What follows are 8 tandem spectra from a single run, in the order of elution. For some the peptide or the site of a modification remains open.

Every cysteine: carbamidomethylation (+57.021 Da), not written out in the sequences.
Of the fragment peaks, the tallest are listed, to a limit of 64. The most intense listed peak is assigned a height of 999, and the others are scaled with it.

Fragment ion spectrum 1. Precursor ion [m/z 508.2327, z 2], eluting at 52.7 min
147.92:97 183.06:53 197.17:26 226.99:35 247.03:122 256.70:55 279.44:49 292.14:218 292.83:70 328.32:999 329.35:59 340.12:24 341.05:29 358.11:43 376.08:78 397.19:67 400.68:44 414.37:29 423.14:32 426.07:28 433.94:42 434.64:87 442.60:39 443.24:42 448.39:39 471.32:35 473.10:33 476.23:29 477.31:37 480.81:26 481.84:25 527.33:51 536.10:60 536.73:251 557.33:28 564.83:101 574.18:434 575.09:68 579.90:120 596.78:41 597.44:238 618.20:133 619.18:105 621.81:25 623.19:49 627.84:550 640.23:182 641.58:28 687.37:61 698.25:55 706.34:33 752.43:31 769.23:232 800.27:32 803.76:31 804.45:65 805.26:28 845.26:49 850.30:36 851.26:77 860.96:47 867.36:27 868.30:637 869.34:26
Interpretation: VAPENEEVE, probability 0.95
PTMs: none | Chemical formula: C42H66N10O19 | Precursor error: +0.3 ppm | Share of listed intensity explained: 28% | Organism: Schizosaccharomyces pombe
Fragment ions:
b8	868.30
b7	769.23
b6	640.23
y2	247.03
y5	619.18
y1	147.92
y3	376.08
b8-NH3	851.26
b4	397.19
b6-NH3	623.19
y7	845.26
y3-H2O	358.11
b8-H2O	850.30
b8 13C	869.34

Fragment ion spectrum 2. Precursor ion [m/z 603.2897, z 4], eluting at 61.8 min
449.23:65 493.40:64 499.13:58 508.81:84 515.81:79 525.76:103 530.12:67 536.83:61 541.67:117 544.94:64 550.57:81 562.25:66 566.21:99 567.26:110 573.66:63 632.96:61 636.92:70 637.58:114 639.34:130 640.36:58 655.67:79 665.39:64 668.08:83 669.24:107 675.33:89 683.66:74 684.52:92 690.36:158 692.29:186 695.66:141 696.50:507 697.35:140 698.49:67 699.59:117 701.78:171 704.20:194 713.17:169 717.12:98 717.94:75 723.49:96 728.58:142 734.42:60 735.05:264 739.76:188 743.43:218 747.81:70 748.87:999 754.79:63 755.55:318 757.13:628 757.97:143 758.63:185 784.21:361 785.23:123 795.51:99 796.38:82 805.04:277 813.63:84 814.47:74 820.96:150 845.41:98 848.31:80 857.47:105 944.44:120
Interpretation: not identified

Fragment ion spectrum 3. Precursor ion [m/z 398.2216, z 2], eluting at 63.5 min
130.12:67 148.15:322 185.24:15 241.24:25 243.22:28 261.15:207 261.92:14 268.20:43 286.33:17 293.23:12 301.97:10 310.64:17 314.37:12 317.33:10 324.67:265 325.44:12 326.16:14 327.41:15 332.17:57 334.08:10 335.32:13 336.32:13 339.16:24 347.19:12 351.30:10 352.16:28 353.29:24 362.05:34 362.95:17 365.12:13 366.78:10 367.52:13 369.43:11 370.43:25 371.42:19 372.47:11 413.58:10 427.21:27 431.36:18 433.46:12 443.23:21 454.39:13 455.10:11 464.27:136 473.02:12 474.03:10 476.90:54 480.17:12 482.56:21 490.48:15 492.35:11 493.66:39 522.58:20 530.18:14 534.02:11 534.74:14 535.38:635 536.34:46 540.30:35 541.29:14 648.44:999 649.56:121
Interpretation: HGGLVALE, probability 0.90
PTMs: none | Chemical formula: C35H58N10O11 | Precursor error: -0.0 ppm | Share of listed intensity explained: 76% | Organism: Schizosaccharomyces pombe
Fragment ions:
b7	648.44
b6	535.38
y1	148.15
b7++	324.67
y2	261.15
b5	464.27
b7 13C	649.56
y1-H2O	130.12
y3	332.17
b6 13C	536.34
y2-H2O	243.22

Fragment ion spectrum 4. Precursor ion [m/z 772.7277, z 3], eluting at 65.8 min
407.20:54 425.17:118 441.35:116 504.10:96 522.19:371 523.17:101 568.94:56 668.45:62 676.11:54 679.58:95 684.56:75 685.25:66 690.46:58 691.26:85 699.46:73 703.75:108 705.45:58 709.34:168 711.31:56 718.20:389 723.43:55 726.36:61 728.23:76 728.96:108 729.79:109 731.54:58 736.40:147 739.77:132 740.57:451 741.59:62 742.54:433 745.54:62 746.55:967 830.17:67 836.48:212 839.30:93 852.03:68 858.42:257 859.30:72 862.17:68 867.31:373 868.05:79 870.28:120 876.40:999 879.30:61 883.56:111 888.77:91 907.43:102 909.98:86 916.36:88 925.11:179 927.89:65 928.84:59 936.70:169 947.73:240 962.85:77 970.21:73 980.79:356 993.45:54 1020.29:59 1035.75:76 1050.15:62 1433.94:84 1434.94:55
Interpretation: not identified

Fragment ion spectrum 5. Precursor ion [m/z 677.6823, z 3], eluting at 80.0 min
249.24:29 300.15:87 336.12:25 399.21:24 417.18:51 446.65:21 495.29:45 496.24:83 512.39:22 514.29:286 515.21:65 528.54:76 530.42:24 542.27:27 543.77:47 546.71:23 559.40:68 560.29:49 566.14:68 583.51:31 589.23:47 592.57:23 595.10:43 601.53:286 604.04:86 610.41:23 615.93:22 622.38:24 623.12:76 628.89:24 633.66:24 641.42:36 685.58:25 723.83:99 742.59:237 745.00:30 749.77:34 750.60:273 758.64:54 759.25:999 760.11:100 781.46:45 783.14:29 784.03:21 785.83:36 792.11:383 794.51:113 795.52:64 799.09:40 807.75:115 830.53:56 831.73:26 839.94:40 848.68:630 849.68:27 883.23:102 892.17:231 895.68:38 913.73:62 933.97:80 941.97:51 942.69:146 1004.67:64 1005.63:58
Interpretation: TRKADVTNSLDPANVLSTE, probability 0.90
PTMs: none | Chemical formula: C84H143N25O33 | Precursor error: -1.4 ppm | Share of listed intensity explained: 36% | Organism: Schizosaccharomyces pombe
Fragment ions:
b16++	848.68
b15++	792.11
b11++	601.53
b14++	742.59
b17++	892.17
b18++	942.69
b17-H2O++	883.23
b18-NH3++ or b18-H2O++	933.97
y8	830.53
y2	249.24
y3	336.12

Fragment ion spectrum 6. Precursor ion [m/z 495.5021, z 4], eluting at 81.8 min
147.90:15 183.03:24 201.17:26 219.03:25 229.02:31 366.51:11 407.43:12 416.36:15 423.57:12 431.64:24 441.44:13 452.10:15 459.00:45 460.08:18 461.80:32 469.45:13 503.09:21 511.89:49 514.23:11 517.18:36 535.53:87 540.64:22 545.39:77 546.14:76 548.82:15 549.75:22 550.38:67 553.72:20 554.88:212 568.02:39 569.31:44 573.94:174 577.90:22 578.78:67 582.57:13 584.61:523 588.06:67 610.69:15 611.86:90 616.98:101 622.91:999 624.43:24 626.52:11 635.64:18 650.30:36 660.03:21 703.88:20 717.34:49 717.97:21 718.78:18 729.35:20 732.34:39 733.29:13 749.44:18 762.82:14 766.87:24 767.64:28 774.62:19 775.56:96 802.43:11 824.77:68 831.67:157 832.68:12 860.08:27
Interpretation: LDDETLRKYIYGGHVAE, probability 0.98
PTMs: none | Chemical formula: C88H135N23O29 | Precursor error: -0.2 ppm | Share of listed intensity explained: 58%
Fragment ions:
y16+++	622.91
y15+++	584.61
b14+++	554.88
b5	573.94
b14++	831.67
y16-H2O+++ or y16-NH3+++	616.98
y7	732.34
b2	229.02
y2	219.03
b10++	624.43
y7 13C	733.29

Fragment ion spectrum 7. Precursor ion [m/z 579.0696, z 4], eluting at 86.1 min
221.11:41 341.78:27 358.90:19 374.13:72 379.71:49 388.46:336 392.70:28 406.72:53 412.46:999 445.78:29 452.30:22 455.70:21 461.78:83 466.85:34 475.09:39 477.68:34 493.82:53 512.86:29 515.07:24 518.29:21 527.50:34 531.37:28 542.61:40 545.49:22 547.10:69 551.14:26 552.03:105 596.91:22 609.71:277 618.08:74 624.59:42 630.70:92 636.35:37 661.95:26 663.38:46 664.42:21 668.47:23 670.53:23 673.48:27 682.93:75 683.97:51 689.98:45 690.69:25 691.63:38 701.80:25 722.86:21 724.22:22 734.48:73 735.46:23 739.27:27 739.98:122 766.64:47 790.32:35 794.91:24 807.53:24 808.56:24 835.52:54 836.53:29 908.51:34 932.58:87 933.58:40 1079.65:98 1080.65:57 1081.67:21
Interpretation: (-17.03)-QALRAARRVNDFPTAVRIFE, probability 0.98
PTMs: cyclisation to pyroglutamate on the N-terminus | Chemical formula: C103H165N33O28 | Precursor error: -0.4 ppm | Share of listed intensity explained: 47% | Organism: Schizosaccharomyces pombe
Fragment ions:
b11+++	412.46
b11-NH3++	609.71
b13++	739.98
y9	1079.65
y8	932.58
y6	734.48
y9 13C	1080.65
y7	835.52
y5	663.38
y8 13C	933.58
y7 13C	836.53
y6 13C	735.46
b4	452.30
y5 13C	664.42

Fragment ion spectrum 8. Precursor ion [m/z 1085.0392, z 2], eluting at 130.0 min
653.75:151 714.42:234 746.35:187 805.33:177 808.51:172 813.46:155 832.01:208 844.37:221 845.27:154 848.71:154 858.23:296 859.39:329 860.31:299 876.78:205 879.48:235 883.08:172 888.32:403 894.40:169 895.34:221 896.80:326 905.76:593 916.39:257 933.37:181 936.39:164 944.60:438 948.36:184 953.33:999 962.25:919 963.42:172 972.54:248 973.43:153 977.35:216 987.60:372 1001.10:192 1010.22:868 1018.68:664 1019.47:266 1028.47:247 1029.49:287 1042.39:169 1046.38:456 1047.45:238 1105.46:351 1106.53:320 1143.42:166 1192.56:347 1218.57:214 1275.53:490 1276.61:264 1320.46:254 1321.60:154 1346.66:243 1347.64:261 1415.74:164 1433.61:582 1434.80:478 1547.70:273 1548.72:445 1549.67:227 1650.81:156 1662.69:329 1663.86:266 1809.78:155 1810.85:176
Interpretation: not identified

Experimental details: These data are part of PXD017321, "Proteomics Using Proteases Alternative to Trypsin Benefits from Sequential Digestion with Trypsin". The sample was prepared from Schizosaccharomyces pombe OY26. Conditions of this sample: strain: oy26; material: whole cell lysate; extract: in-gel digest with GluC. Enzyme: Glu-C. MS/MS on LTQ Orbitrap Elite, fragmentation by CID. The fragment scans are low resolution (about ±0.5 m/z).